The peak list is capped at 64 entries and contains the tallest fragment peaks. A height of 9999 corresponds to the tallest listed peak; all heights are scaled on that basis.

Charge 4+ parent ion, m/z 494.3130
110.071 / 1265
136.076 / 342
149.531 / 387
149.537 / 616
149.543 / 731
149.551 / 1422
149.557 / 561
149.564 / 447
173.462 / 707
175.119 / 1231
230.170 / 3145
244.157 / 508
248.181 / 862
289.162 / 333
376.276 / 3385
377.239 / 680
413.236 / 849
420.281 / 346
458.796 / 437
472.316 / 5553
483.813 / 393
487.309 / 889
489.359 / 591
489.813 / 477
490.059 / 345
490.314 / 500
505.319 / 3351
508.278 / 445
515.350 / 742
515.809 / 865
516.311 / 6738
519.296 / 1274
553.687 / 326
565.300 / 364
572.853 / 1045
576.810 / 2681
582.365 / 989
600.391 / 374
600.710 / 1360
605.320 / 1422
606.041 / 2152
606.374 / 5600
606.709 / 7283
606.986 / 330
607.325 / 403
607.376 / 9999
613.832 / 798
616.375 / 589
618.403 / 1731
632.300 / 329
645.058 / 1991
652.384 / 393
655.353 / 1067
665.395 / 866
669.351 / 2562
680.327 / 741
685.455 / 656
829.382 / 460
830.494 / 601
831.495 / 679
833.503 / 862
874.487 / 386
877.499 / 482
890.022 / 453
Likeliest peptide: [TMT6plex]-SLEK[TMT6plex]DIQGLK[TMT6plex]R
P(correct): 0.90
Modified residues: a TMT 6/10/11-plex tag on the N-terminus, a TMT 6/10/11-plex tag on K4 and a TMT 6/10/11-plex tag on K10; Molecular formula: C79[13C]12H159N20[15N]3O24; Error: -0.7 ppm; Cleavages seen: 5 of 10; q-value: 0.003; Source protein: Cilia- and flagella-associated protein 57 (CFAP57, Q96MR6); Organism: Homo sapiens; Residues the ladder does not order: S1-K4, Q7-G8, L9-K10
Matched peaks:
| m/z | ion |
|---|---|
| 175.12 | y1 |
| 230.17 | intact tag |
| 458.80 | b4(2+) |
| 472.32 | y6(2+) |
| 489.81 | p-H2O(4+) |
| 490.06 | p-NH3(4+) |
| 490.31 | p-NH3(4+) iso1 |
| 515.35 | y2-NH3 |
| 516.31 | b5(2+) |
| 572.85 | b6(2+) |
| 600.39 | int LEK[TMT6plex] |
| 600.71 | b10(3+) |
| 665.40 | b8(2+) |
| 685.46 | y4-NH3 |

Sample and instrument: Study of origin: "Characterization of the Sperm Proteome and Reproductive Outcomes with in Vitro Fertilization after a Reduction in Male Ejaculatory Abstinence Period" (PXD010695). The specimen is from Homo sapiens. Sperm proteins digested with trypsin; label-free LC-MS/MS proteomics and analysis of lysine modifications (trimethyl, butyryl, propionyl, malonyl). Sample details: material: sperm from semen; clinical group: normal. The enzyme used for digestion was trypsin. How were the spectra acquired? On Orbitrap Fusion, using HCD.